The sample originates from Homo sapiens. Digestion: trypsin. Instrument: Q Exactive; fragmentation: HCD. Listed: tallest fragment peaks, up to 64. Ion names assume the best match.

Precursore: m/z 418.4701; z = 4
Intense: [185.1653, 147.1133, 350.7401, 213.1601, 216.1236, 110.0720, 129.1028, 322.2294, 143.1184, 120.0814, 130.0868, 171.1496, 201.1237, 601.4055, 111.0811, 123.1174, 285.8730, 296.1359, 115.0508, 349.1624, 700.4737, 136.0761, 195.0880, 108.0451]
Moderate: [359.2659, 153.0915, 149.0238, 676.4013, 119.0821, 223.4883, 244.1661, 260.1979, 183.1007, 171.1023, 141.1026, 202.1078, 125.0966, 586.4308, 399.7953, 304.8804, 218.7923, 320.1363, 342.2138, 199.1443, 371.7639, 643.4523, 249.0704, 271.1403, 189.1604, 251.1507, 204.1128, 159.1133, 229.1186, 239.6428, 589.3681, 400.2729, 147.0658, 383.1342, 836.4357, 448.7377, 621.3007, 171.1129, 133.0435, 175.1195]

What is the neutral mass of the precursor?
From (m/z − 1.00728) × 4 we get 1669.851 Da.

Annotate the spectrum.
y1 = 147.1133; y4 = 589.3681; y5 = 676.4013; y6 = 836.4357; b2 = 195.0880; b3 = 296.1359; b6 = 621.3007; y1-H2O = 129.1028; y1-NH3 = 130.0868; imm. H = 110.0720; imm. C(cam) = 133.0435

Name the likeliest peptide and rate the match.
GHTPLDLTC(+57.02)STK(+114.04)VK (secure, 99%)

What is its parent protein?
Nuclear factor NF-kappa-B p100 subunit (NFKB2, Q00653), residues 730 to 743.

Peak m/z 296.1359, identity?
It is b3 at m/z 296.1359: the first 3 residues (GHT), charge 1+.